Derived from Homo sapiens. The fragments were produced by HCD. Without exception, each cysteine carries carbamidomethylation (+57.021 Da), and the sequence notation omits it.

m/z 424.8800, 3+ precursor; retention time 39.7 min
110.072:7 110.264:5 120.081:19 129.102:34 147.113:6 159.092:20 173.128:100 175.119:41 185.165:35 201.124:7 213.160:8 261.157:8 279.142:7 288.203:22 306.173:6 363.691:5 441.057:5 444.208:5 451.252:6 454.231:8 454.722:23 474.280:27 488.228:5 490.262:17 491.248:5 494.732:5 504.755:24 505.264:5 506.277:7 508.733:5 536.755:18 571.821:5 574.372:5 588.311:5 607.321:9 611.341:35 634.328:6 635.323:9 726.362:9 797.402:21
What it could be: {"SLM[+15.9949]QADHWLR": "probable, 90%"}
Elemental formula: C55H85N17O16S
Calculated mass: 1271.6081 Da
Mass error: +7.9 ppm
Matched intensity: 63%
Protein: Thiamine-triphosphatase (THTPA, Q9BU02)
Organism: Homo sapiens
Observed mass: 1271.618 Da
Order not shown by the fragments: S1-L2, M3-Q4
Fragment ions: 175.119 (y1), 288.203 (y2), 474.280 (y3), 611.341 (y4), 306.173 (y4++), 726.362 (y5), 363.691 (y5++), 797.402 (y6), 536.755 (y8++), 201.124 (b2), 454.231 (y7-H2O++), 454.722 (y7-NH3++), 504.755 (y8-CH4SO++), 173.128 (a2), 110.072 (imm. H), 159.092 (imm. W)